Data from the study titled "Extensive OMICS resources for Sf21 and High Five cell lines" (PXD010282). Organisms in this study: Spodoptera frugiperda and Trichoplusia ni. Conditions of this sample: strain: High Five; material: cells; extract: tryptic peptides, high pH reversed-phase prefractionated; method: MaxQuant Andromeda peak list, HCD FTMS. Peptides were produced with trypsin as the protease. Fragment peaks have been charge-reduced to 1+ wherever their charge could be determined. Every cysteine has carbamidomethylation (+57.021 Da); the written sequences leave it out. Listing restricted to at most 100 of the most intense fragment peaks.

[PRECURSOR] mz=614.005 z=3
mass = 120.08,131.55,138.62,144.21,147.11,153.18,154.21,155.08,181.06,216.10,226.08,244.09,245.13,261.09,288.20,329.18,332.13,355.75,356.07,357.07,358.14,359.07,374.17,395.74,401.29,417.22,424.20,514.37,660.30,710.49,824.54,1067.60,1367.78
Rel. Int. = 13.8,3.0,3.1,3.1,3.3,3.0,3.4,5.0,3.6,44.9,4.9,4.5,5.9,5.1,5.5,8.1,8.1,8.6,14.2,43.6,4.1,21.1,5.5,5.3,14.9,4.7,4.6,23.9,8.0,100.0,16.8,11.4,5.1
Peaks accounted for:
216.10 b2
226.08 int(NE-18)
244.09 int(NE)
245.13 int(IM)
261.09 int(ME)
288.20 y2
329.18 b3
332.13 int(MEA)
355.75 y6^2
374.17 int(IME)
401.29 y3
514.37 y4
660.30 b6
710.49 y6
824.54 y7
Ranking:
#1 SQIMEAINENPVIIIR, 99%
Mods: none
Chemical formula: C80H138N22O25S
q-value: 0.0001
Observed mass: 1838.993 Da